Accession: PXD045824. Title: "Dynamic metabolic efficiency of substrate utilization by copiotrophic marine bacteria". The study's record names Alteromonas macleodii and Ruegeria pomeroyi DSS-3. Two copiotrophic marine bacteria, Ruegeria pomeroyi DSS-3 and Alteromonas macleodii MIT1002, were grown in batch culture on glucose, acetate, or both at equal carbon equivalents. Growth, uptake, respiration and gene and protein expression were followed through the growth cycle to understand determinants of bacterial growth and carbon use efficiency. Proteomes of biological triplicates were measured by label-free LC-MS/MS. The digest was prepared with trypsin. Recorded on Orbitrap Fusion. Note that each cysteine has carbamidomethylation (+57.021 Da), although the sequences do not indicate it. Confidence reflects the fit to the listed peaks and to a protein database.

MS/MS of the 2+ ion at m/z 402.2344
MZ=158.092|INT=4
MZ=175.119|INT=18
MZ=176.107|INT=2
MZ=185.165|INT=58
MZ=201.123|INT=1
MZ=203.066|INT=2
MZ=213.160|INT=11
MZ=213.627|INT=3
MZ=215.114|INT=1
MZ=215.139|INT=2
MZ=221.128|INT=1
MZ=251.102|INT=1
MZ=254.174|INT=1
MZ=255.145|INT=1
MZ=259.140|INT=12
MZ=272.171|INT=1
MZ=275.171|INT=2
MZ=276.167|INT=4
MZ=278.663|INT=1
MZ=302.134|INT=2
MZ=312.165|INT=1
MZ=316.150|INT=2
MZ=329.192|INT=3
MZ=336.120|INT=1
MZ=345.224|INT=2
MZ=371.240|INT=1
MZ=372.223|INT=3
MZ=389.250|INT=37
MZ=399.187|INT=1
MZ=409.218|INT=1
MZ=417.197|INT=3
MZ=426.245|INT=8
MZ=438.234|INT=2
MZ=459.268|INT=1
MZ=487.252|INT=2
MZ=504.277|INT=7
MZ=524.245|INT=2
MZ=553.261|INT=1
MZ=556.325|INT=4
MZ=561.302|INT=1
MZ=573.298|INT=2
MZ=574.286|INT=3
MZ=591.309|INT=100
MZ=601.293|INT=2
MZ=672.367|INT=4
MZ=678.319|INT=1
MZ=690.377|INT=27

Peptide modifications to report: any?
No, none to report.

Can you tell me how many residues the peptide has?
Peptide length = 7 residues.

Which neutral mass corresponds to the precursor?
A neutral mass of 802.454 Da follows from (m/z − 1.00728) × 2.

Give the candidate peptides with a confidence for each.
{"IVSDITR": "98%"}

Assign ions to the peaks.
y1 +R 175.12; y2 +T 276.17; y3 +I 389.25; y4 +D 504.28; y5 +S 591.31; y6 +V 690.38; b2 +IV 213.16; y1-NH3 158.09; y2-NH3 259.14; y3-H2O 371.24; y3-NH3 372.22; y4-NH3 487.25; y5-H2O 573.30; y5-NH3 574.29; y6-H2O 672.37; a2 185.17; internal-SD 203.07; internal-IT 215.14; internal-VSD 302.13; internal-SDI 316.15; internal-SDIT 417.20
Probably co-isolated: VADHTPGVPGPR, 3+, precursor 401.55. Ions: y2 272.17; y3 329.19; y4 426.25; b5 524.25; b7 678.32